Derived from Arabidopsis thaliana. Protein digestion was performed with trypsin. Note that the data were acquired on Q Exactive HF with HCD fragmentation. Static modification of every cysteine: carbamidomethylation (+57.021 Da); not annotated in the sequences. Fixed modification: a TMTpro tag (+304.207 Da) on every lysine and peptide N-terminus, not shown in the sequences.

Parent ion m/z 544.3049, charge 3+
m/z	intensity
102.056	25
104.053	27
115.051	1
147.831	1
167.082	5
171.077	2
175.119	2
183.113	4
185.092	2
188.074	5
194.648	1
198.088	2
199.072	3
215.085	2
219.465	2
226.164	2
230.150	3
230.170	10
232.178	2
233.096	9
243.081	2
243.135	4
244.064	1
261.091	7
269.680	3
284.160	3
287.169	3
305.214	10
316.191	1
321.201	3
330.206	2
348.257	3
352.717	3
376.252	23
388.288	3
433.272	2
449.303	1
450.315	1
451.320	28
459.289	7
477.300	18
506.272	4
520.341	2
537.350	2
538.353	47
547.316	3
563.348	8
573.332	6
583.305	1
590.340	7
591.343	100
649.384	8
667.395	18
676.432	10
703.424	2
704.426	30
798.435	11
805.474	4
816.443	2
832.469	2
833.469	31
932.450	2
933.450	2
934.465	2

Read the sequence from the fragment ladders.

The neutral mass calculated from the precursor m/z 544.3049 and charge 3+ is 1629.893 Da.

y ladder as read from the C-terminus, with water plus a proton (19.018) as the base:
y1 451.320: +432.302 = K(+304.21)
y2 538.353: +87.033 = S
y3 667.395: +129.042 = E
y4 798.435: +131.040 = M
Beyond the last y ion, up to the whole peptide (MH+): 832.47 = residues left unassigned

b ions read from the N-terminal end; the starting point is a proton (1.007):
b1 376.252: +375.245 = A with the terminal +304.21
b2 477.300: +101.048 = T
b3 591.343: +114.043 = N
b4 704.426: +113.083 = L/I
b5 833.469: +129.043 = E

The matched peptide reads ATNLEMESK and has a calculated mass of 1629.889 Da. Telling L from I takes more than these masses.

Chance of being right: 0.99
Fragment matches: 102.056 imm E | 104.053 imm M | 226.164 y(1)++ | 233.096 EM-CO internal | 243.081 EM-H2O internal | 243.135 LE internal | 261.091 EM internal | 269.680 y(2)++ | 305.214 intact tag | 348.257 a(1)+ | 376.252 b(1)+ | 449.303 a(2)+ | 451.320 y(1)+ | 459.289 b(2)-H2O+ | 477.300 b(2)+ | 520.341 y(2)-H2O+ | 538.353 y(2)+ | 563.348 a(3)+ | 573.332 b(3)-H2O+ | 591.343 b(3)+ | 649.384 y(3)-H2O+ | 667.395 y(3)+ | 676.432 a(4)+ | 704.426 b(4)+ | 798.435 y(4)+ | 805.474 a(5)+ | 816.443 b(5)-NH3+ | 833.469 b(5)+